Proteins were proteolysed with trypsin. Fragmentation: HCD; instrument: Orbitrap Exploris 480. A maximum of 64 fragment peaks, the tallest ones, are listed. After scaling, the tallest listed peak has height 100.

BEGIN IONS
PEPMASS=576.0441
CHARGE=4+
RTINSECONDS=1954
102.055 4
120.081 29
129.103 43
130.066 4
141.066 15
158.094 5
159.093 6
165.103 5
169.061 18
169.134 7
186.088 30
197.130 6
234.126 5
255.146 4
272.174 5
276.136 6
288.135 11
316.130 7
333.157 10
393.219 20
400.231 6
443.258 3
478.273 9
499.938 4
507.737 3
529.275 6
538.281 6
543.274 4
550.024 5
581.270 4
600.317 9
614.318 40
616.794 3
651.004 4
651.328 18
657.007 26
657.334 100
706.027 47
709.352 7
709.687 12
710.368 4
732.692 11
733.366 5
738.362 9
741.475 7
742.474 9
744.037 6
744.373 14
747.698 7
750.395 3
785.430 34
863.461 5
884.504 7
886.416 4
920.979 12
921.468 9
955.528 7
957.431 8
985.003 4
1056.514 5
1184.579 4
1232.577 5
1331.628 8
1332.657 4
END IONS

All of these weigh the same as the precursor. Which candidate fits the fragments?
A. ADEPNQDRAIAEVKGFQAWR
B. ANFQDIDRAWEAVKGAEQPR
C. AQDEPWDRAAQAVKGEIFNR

Option: B; peptide: ANFQDIDRAWEAVKGAEQPR.

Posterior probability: 0.99
Assignments:
| m/z | ion |
|---|---|
| 272.174 | y2 |
| 400.231 | y3 |
| 529.275 | y4 |
| 600.317 | y5 |
| 657.334 | y6 |
| 785.430 | y7 |
| 393.219 | y7++ |
| 884.504 | y8 |
| 955.528 | y9 |
| 478.273 | y9++ |
| 499.938 | y13+++ |
| 538.281 | y14+++ |
| 863.461 | y15++ |
| 920.979 | y16++ |
| 614.318 | y16+++ |
| 985.003 | y17++ |
| 657.007 | y17+++ |
| 706.027 | y18+++ |
| 744.037 | y19+++ |
| 186.088 | b2 |
| 333.157 | b3 |
| 709.687 | b19+++ |
| 255.146 | y2-NH3 |
| 169.061 | b2-NH3 |
| 316.130 | b3-NH3 |
| 507.737 | b9-NH3++ |
| 158.094 | a2 |
| 276.136 | FQ internal |
| 543.274 | RAWE internal |
| 102.055 | imm(E) |
| 120.081 | imm(F) |
| 159.093 | imm(W) |
| 744.373 | y19+++ isotope |